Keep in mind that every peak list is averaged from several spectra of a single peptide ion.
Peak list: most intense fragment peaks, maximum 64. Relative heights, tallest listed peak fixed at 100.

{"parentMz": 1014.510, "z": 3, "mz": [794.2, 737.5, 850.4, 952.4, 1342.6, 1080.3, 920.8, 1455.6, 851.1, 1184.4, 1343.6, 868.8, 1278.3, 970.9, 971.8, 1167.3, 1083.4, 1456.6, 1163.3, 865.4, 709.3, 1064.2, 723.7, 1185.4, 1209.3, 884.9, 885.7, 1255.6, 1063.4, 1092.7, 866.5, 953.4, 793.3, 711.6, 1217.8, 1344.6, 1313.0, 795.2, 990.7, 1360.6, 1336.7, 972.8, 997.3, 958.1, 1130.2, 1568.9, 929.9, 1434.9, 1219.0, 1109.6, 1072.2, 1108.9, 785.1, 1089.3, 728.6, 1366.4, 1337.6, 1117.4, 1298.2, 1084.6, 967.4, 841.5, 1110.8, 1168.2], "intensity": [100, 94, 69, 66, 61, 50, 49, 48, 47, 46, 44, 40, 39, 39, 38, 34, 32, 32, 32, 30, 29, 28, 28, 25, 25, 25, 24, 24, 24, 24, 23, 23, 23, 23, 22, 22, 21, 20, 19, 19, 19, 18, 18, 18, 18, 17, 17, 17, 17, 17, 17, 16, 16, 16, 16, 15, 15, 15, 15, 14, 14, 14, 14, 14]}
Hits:
* [iTRAQ8plex]-LSTPSFGDLNHLISATMSGVTC[Carbamidomethyl]C[Carbamidomethyl]LR, probability 99%
Modified residues: an iTRAQ 8-plex tag on the N-terminus, carbamidomethylation on C22 and carbamidomethylation on C23
Monoisotopic mass: 3040.5087 Da
Share of listed intensity explained: 53%
Protein: Tubulin beta-7 chain (TUBB7, P29515)
Location: 217-241
Assigned peaks:
y5: 709.3
y7: 865.4
y8: 952.4
y9: 1083.4
y10: 1184.4
y11: 1255.6
y12: 1342.6
y13: 1455.6
y17(2+): 967.4
b8: 1109.6
b10: 1336.7
b11(2+): 737.5
b12(2+): 794.2
b13(2+): 850.4
b15(2+): 929.9
b18(2+): 1089.3
b20(2+): 1167.3
b21(2+): 1217.8
y17-18(2+): 958.1
b13-18(2+): 841.5
b14-18(2+): 884.9
y14(2+) or b12-18(2+): 785.1
b19(2+) or y20-18(2+): 1117.4
y8 isotope: 953.4
b8 isotope: 1110.8
y10 isotope: 1185.4
b10 isotope: 1337.6
y12 isotope: 1343.6
y13 isotope: 1456.6

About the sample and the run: The analysed material came from Arabidopsis thaliana. Peptides were fragmented with CID. MS2 resolution: low (0.5 m/z tolerance).